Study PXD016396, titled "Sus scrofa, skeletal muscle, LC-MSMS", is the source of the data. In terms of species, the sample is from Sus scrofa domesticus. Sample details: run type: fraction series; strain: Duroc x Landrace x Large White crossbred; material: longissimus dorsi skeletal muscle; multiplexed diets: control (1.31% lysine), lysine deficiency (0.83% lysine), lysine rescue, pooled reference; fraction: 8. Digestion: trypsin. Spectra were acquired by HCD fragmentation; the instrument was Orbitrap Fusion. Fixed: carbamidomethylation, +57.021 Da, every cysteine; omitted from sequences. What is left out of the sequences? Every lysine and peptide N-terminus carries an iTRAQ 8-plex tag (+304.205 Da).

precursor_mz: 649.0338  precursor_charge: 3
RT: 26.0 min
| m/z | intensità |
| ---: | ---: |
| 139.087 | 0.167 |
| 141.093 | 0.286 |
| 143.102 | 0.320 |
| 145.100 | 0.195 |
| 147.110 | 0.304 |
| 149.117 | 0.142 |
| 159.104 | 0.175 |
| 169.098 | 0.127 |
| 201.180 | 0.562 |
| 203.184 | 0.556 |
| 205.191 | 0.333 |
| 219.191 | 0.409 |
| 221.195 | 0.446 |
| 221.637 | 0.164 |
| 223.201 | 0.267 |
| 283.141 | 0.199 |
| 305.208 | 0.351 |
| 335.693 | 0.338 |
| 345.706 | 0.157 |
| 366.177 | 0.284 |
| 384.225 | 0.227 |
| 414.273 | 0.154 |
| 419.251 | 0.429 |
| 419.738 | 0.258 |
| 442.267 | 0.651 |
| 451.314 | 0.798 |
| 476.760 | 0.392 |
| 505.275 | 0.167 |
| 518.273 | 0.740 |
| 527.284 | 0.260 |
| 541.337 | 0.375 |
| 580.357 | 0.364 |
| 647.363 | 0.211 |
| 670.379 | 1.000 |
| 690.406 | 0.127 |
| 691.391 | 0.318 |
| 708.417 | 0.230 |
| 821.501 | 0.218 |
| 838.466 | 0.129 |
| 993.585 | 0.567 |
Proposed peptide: HVEPANTAIQEK
Probability correct: 99%
Monoisotopic mass: 1944.0890 Da
Bonds covered: 11 of 11
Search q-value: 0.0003
Order taken from the database: none
Fragment annotation: 169.10 int. PA; 221.64 b1++; 283.14 int. PAN; 335.69 b3++; 345.71 y3-H2O++; 384.23 b4++; 414.27 a1; 419.74 b5++; 442.27 b1; 451.31 y1; 476.76 b6++; 518.27 b7-H2O++; 527.28 b7++; 541.34 b2; 580.36 y2; 670.38 b3; 690.41 y3-H2O; 691.39 y3-NH3; 708.42 y3; 821.50 y4; 838.47 b5; 993.59 y6